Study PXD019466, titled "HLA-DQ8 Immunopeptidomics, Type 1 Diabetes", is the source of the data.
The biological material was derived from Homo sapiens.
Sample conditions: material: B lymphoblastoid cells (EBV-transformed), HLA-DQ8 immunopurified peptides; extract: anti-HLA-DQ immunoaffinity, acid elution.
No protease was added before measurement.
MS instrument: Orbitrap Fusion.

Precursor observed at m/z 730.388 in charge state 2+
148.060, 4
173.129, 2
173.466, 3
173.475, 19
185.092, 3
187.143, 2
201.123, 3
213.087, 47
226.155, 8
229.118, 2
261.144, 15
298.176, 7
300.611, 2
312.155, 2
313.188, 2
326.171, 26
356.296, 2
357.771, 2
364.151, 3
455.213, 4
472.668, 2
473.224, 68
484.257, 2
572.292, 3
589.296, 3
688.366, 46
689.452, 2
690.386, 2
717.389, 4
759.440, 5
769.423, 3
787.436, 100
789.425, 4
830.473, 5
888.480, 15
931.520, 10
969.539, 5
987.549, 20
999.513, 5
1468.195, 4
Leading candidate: SLPKSEFVVPDLE
Reliability: firm, 99%
Could also be: none in contention
Modified residues: none; Chemical formula: C67H106N14O22; Theoretical neutral mass: 1458.7606 Da; Explained intensity: 49%; Bonds covered: 6 of 12; Protein match: Ganglioside GM2 activator (GM2A, P17900); Protein positions: 146-158; Taxon: Homo sapiens; Neutral mass: 1458.761 Da; Order taken from the database: S1-L2, K4-V8, P10-D11
Fragment annotation: y1 148.060, a2 173.129, b2 201.123, y2 261.144, b3 298.176, int. VPD 312.155, int. PKS 313.188, int. PDL 326.171, int. SEF 364.151, y4-H2O 455.213, y4 473.224, y5 572.292, int. PKSEF 589.296, int. PKSEFV 688.366, b8 888.480, b9-H2O 969.539, b9 987.549